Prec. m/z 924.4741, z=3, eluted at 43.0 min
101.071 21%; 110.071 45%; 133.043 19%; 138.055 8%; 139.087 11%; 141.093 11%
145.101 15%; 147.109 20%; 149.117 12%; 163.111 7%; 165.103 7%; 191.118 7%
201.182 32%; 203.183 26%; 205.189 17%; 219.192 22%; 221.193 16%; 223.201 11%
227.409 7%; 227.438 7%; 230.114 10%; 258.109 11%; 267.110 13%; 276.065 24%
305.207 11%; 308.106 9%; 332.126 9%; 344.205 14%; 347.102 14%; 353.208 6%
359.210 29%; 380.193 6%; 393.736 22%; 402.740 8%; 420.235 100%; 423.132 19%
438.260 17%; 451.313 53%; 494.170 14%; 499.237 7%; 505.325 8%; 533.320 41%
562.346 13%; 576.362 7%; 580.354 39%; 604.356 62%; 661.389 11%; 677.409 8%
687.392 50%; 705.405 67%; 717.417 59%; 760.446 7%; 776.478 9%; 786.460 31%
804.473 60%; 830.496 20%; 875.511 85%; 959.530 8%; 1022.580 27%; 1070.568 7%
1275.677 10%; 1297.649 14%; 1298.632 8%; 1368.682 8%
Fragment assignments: 451.313 [y(1) +K[iTRAQ8plex]]; 580.354 [y(2) +E]; 717.417 [y(3) +H]; 359.210 [y(3) 2+]; 830.496 [y(4) +I]; 959.530 [y(5) +E]; 1275.677 [y(8) +STQ]; 420.235 [b(1) +[iTRAQ8plex]-D]; 533.320 [b(2) +L]; 604.356 [b(3) +A]; 705.405 [b(4) +T]; 804.473 [b(5) +V]; 875.511 [b(6) +A]; 1022.580 [b(7) +F]; 1297.649 [b(9) +C[Carbamidomethyl]D]; 1368.682 [b(10) +A]; 562.346 [y(2)-H2O]; 1070.568 [y(6)-NH3]; 687.392 [b(4)-H2O]; 786.460 [b(5)-H2O]; 505.325 [a(2)]; 576.362 [a(3)]; 677.409 [a(4)]; 776.478 [a(5)]; 230.114 [internal TQ]; 258.109 [internal QE]; 267.110 [internal HE]; 276.065 [internal C[Carbamidomethyl]D]; 308.106 [internal FC[Carbamidomethyl]]; 347.102 [internal C[Carbamidomethyl]DA]; 380.193 [internal EIH]; 423.132 [internal FC[Carbamidomethyl]D]; 494.170 [internal AFC[Carbamidomethyl]D]; 101.071 [imm Q]; 110.071 [imm H]; 133.043 [imm C(cam)]
First choice: [iTRAQ8plex]-DLATVAFC[Carbamidomethyl]DAQSTQEIHEK[iTRAQ8plex] - 99%
Modified residues: an iTRAQ 8-plex tag on the N-terminus, carbamidomethylation on C8 and an iTRAQ 8-plex tag on K19
Monoisotopic mass: 2770.4057 Da
Precursor mass error: -1.9 ppm
Bonds covered: 15 of 18
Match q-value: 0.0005
Neutral mass: 2770.400 Da

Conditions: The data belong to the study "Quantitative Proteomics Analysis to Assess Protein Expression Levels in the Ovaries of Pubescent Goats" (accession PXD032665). The sample derives from Capra hircus. Conditions of this sample: strain: Anhui white goat; material: ovary; itraq mix: prepubertal and pubertal ovaries. The enzyme used for digestion was trypsin. Acquisition instrument: Q Exactive HF.